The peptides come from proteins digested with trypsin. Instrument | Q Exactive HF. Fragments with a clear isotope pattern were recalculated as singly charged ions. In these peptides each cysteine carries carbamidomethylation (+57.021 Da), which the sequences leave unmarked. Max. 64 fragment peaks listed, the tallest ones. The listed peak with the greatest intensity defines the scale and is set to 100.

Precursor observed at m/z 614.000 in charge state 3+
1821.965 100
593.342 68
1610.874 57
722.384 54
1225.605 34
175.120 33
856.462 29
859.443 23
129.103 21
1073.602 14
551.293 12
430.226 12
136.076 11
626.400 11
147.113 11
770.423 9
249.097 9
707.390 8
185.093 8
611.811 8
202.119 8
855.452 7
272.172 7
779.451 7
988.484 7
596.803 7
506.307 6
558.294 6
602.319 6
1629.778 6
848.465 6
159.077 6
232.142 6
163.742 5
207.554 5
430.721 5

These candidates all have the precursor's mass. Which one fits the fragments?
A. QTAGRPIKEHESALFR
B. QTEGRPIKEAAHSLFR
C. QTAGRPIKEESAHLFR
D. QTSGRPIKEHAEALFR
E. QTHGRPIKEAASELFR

Best fit: A

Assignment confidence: almost certain
Fragment annotation:
mz,ion
159.08,internal SA
175.12,y1
202.12,a2
430.23,y7(2+)
506.31,y4
551.29,b10-NH3(2+)
593.34,y5
707.39,b7-NH3
722.38,y6
770.42,y13(2+)
856.46,y15(2+)
859.44,y7
988.48,y8
1610.87,y14